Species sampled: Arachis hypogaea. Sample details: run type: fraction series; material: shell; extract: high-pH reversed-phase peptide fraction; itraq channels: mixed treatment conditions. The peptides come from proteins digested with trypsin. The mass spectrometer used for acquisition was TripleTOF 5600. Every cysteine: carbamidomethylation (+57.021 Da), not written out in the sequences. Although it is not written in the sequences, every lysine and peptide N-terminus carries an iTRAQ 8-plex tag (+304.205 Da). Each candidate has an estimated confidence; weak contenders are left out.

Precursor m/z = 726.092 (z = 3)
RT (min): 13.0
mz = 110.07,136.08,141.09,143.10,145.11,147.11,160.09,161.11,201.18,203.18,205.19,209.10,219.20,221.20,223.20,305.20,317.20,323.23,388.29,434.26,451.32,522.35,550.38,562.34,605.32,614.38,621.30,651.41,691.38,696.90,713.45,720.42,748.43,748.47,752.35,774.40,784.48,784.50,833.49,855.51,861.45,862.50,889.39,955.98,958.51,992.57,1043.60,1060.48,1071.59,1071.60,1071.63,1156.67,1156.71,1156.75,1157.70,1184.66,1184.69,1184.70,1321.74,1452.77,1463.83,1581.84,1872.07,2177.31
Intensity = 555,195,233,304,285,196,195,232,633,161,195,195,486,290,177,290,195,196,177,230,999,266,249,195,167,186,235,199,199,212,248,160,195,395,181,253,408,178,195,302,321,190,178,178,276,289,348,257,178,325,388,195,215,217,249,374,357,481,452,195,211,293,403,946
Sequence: REEAAPLIHAAYVK
Chance of being right: 99%
Molecular formula: C85[13C]14H162N26[15N]2O26 | Monoisotopic mass: 2175.2625 Da | Intensity explained: 30% | Backbone bonds with an ion: 9 of 13 | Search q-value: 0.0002 | From protein: Eukaryotic translation initiation factor 3 subunit A (Ahy_B06g081995, A0A444YMJ1) | Location: 697-710 | Residues the ladder does not order: R1-A5
Marked peaks: 110.07 [imm H], 136.08 [imm Y], 451.32 [y1], 550.38 [y2], 696.90 [b10++], 713.45 [y3], 720.42 [prec-NH3+++], 784.48 [y4], 855.51 [y5], 861.45 [b5], 958.51 [b6], 992.57 [y6], 1071.60 [b7], 1184.69 [b8], 1321.74 [b9], 1463.83 [b11]